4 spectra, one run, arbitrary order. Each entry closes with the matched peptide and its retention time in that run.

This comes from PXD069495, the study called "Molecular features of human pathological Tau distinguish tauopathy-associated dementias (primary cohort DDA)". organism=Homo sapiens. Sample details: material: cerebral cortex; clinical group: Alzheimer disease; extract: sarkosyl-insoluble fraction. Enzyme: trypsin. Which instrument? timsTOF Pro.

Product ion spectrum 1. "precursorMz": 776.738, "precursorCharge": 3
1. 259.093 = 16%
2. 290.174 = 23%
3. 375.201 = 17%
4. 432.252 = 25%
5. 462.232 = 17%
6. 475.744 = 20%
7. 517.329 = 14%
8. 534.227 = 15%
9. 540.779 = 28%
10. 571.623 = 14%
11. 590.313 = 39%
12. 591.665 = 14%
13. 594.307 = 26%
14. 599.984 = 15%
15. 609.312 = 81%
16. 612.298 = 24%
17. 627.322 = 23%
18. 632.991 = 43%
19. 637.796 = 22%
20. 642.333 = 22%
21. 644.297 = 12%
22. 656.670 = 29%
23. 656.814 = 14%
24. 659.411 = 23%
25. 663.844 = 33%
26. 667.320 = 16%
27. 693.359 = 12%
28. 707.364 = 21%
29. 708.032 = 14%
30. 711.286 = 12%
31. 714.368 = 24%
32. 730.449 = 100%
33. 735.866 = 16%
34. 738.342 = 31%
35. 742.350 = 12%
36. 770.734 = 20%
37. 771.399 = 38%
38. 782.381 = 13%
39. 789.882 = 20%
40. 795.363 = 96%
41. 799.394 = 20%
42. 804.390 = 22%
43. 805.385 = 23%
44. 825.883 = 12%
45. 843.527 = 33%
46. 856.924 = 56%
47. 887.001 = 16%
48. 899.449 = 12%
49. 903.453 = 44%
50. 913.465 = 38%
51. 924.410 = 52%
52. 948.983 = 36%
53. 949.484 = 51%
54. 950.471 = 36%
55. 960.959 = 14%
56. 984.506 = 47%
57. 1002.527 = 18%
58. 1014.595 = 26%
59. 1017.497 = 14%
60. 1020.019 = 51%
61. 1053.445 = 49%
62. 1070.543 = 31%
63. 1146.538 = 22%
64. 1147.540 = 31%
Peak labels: 290.174 = y3 +TGL | 432.252 = y5 +AA | 1002.527 = y12 | 782.381 = b7 | 540.779 = b11++ | 590.313 = b12++ +V | 663.844 = b13++ +F | 707.364 = b14++ +S | 735.866 = b15++ +G | 771.399 = b16++ +A | 856.924 = b18++ +GN | 913.465 = b19++ +I | 948.983 = b20++ +A | 984.506 = b21++ +A | 1020.019 = b22++ +A | 1070.543 = b23++ +T | 627.322 = b6-H2O | 770.734 = precursor-H2O+++ | 949.484 = b20++ iso1
Interpretation: TKEQASHLGGAVFSGAGNIAAATGL (high)
Recorded at 84.2 min

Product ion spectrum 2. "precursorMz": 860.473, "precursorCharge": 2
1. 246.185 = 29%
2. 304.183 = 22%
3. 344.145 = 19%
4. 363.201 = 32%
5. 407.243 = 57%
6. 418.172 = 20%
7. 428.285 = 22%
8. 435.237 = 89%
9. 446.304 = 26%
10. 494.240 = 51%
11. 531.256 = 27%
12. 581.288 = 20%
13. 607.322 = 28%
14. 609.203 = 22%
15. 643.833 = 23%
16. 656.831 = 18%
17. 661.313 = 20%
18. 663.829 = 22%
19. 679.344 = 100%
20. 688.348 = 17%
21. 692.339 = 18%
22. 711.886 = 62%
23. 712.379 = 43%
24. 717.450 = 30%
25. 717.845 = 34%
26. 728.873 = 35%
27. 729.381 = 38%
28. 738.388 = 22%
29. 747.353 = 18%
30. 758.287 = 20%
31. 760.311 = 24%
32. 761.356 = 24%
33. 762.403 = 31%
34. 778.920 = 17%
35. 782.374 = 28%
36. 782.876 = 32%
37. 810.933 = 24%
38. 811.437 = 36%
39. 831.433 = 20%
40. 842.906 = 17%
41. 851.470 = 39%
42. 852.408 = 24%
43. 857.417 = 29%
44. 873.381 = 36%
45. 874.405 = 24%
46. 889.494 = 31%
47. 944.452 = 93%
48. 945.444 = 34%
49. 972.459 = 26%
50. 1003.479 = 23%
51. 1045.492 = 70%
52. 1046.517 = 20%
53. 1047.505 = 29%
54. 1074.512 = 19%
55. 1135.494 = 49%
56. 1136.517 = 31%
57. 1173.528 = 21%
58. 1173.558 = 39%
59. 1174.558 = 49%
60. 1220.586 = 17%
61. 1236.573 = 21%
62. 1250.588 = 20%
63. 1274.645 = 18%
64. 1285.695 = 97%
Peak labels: 246.185 = y2 +VK | 446.304 = y4 +TV | 717.450 = y7 +ASL | 889.494 = y9 +GD | 1285.695 = y13 | 711.886 = y14++ +H | 762.403 = y15++ +T | 810.933 = y16++ +P | 435.237 = b4 | 831.433 = b8 | 1003.479 = b10 +GD | 1074.512 = b11 +A | 581.288 = b12++ +S | 1274.645 = b13 +L | 688.348 = b14++ +T | 428.285 = y4-H2O | 679.344 = b14-H2O++ | 728.873 = b15-H2O++ | 407.243 = a4 | 851.470 = precursor-H2O++ | 729.381 = b15-H2O++ iso1 | 811.437 = y16++ iso1
Interpretation: VPTHPEAVGDASLTVVK (high)
Recorded at 55.4 min

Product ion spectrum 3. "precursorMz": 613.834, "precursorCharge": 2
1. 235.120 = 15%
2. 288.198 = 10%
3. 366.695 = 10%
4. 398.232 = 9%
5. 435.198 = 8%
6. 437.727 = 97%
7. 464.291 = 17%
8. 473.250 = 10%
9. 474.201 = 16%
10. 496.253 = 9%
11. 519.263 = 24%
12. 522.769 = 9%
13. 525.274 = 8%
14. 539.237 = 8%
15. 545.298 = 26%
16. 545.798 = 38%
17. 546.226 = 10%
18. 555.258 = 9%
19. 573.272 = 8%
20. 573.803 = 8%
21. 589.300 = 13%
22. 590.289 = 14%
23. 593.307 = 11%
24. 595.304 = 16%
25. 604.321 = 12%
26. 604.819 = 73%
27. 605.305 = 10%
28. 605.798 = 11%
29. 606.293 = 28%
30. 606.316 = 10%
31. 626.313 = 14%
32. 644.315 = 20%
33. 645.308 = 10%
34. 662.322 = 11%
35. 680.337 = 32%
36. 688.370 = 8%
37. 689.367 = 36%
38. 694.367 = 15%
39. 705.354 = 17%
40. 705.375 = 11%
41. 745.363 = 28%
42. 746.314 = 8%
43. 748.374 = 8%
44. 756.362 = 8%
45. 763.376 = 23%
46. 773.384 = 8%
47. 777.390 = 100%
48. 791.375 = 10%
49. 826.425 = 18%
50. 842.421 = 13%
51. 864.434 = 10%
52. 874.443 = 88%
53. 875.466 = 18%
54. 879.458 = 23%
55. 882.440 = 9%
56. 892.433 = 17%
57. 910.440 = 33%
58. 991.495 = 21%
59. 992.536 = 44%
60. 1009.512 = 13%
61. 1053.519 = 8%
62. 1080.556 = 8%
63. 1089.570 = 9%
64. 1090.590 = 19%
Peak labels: 464.291 = y4 | 694.367 = y6 +ET | 879.458 = y8 +AN | 992.536 = y9 +L | 545.298 = y10++ +P | 235.120 = b2 +HP | 662.322 = b6 | 763.376 = b7 +T | 910.440 = b8 +F | 1009.512 = b9 +V | 1080.556 = b10 +A | 644.315 = b6-H2O | 645.308 = b6-NH3 | 745.363 = b7-H2O | 892.433 = b8-H2O | 991.495 = b9-H2O | 496.253 = b9-H2O++ | 604.819 = precursor-H2O++ | 605.305 = precursor-NH3++ | 626.313 = int(PLANET)
Interpretation: HPLANETFVAK (high)
Recorded at 27.2 min

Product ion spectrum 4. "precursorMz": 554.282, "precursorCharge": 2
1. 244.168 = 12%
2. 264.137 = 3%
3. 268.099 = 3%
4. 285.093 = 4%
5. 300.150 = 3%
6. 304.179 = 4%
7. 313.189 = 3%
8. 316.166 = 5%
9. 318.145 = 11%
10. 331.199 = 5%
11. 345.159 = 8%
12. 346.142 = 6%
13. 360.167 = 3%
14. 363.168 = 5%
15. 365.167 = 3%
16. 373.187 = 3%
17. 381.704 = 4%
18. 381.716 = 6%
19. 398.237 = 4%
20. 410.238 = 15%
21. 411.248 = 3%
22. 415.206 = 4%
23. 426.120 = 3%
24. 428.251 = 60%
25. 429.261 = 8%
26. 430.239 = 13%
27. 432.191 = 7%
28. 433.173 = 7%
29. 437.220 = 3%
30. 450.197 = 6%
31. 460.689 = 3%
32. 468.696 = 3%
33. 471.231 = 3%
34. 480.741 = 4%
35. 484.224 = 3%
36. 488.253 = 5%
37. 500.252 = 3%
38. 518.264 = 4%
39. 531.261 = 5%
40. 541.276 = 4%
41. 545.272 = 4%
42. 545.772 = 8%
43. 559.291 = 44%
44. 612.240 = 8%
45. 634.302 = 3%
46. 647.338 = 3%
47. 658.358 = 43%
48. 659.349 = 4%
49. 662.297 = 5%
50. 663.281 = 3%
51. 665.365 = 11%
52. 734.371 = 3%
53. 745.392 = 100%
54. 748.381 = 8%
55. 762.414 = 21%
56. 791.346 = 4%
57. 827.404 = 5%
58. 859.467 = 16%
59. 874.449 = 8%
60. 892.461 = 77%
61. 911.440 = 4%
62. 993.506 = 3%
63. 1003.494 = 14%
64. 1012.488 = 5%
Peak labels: 244.168 = y2 +PK | 331.199 = y3 +S | 428.251 = y4 +P | 559.291 = y5 +M | 658.358 = y6 +V | 745.392 = y7 +S | 892.461 = y8 +F | 993.506 = y9 +T | 363.168 = b3 +NTF | 450.197 = b4 +S | 313.189 = y3-H2O | 410.238 = y4-H2O | 541.276 = y5-H2O | 874.449 = y8-H2O | 488.253 = y9-H2O++ | 345.159 = b3-H2O | 346.142 = b3-NH3 | 432.191 = b4-H2O | 433.173 = b4-NH3 | 531.261 = b5-H2O | 662.297 = b6-H2O | 663.281 = b6-NH3 | 545.272 = precursor-H2O++ | 545.772 = precursor-NH3++
Interpretation: NTFSVMPSPK (high)
Recorded at 43.1 min